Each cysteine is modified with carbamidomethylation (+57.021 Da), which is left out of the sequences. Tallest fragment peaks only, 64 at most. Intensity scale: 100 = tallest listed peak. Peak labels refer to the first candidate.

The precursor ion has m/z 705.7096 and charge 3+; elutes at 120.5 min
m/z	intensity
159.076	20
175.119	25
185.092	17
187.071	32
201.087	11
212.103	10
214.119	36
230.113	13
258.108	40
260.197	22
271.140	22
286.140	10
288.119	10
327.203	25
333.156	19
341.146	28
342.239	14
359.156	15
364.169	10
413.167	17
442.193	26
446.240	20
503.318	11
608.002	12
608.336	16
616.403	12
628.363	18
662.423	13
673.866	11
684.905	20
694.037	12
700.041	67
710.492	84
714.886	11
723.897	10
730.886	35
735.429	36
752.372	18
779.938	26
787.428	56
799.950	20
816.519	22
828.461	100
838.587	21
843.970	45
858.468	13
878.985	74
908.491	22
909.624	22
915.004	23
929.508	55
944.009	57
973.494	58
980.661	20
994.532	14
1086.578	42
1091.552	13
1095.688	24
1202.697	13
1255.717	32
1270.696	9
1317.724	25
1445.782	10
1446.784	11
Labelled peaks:
* 159.076 = internal TG
* 175.119 = y1+
* 187.071 = internal GE
* 230.113 = a2+
* 258.108 = b2+
* 288.119 = internal TGE
* 341.146 = b3-H2O+
* 359.156 = b3+
* 442.193 = b4-H2O+
* 628.363 = y11++
* 684.905 = y12++
* 710.492 = y6+
* 735.429 = y13++
* 799.950 = y14++
* 828.461 = y15++
* 838.587 = y7+
* 878.985 = y16++
* 909.624 = y8+
* 929.508 = y17++
* 980.661 = y9+
* 1095.688 = y10+
* 1255.717 = y11+
Suggested sequence: (carb)-DVTTGETLCDAAKPIILVR
Posterior probability: 80%
Alternatives: something else - 20%
Neutral mass: 2114.107 Da

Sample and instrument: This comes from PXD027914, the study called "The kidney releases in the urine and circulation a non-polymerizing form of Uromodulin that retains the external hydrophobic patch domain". Recorded for this sample: organism: Homo sapiens; method: Orbitrap Fusion Lumos, trypsin digest, EThcD. Digest: trypsin. MS2 fragmentation method: HCD.